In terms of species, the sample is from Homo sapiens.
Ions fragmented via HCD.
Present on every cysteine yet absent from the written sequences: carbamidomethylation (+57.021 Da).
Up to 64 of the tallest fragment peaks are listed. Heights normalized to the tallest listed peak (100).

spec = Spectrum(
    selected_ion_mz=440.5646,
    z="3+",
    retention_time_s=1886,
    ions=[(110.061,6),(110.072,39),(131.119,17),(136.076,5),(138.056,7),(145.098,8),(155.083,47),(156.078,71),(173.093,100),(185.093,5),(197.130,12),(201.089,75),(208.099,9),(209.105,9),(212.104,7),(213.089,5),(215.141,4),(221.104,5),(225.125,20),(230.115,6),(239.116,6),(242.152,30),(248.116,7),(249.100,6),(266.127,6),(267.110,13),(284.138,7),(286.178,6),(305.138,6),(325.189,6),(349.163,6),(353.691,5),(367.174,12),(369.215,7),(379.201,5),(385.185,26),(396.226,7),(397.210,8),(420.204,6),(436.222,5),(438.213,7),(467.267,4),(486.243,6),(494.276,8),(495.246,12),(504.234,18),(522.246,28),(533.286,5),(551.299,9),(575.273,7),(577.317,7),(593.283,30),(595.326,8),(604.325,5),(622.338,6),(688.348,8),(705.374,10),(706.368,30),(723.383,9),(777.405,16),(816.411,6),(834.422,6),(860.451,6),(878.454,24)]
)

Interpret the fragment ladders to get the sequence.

The 3+ precursor ion, m/z 440.5646, has neutral mass 1318.672 Da.

y ions in order from the C-terminus, measured from water plus a proton (19.018):
y1 156.078: +137.060 = H
y2 284.138: +128.060 = Q
y3 385.185: +101.047 = T
y4 522.246: +137.061 = H
y5 593.283: +71.037 = A
y6 706.368: +113.085 = L/I
y7 777.405: +71.037 = A
y8 878.454: +101.049 = T
MH+ exceeds the last y ion by 441.23, corresponding to an open gap

That gives [441.23]TALAHTQH; these steps do not settle the rest. Any L could be I.

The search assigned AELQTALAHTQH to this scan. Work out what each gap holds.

441.23: AELQ, 441.222 by calculation
Calculated mass 1318.663 Da; observed 1318.672 Da.

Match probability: 99%
Fragment assignments: [(156.078, "y1"), (284.138, "y2"), (385.185, "y3"), (522.246, "y4"), (593.283, "y5"), (706.368, "y6"), (353.691, "y6(2+)"), (777.405, "y7"), (878.454, "y8"), (201.089, "b2"), (266.127, "y2-H2O"), (267.110, "y2-NH3"), (367.174, "y3-H2O"), (504.234, "y4-H2O"), (575.273, "y5-H2O"), (860.451, "y8-H2O"), (495.246, "y9-NH3(2+)"), (551.299, "y10-H2O(2+)"), (173.093, "a2"), (286.178, "a3"), (209.105, "internal-AH"), (212.104, "internal-QT-H2O"), (221.104, "internal-HT-H2O"), (230.115, "internal-QT"), (239.116, "internal-HT"), (242.152, "internal-LQ"), (438.213, "internal-AHTQ"), (110.072, "immonium H")]